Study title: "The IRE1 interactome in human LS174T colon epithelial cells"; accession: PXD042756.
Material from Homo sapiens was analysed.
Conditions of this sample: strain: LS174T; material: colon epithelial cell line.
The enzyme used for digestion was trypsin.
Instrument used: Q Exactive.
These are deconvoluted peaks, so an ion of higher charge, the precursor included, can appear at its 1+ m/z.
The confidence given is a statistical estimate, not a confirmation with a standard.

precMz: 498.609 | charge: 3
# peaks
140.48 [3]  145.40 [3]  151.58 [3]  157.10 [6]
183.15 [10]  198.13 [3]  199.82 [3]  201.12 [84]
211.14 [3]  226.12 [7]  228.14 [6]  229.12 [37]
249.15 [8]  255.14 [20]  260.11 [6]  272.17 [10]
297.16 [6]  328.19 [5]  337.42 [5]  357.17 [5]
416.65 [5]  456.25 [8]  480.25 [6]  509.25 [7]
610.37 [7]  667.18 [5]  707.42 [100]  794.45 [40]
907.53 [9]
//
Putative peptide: DLVGAMLSPLPQPR (prob. 0.99)
PTMs: none
Monoisotopic mass: 1492.8072 Da
Bonds covered: 9 of 13
Measured neutral mass: 1492.805 Da
Ion assignments: 157.10 -> int(VG), 183.15 -> int(PL-CO), 201.12 -> a2+, 211.14 -> int(PL), 226.12 -> int(PQ), 228.14 -> int(VGA), 229.12 -> b2+, 249.15 -> y4++, 255.14 -> y2-NH3+, 260.11 -> int(GAM), 272.17 -> y2+, 328.19 -> b3+, 456.25 -> b5+, 480.25 -> y4-NH3+, 610.37 -> y5+, 707.42 -> y6+, 794.45 -> y7+, 907.53 -> y8+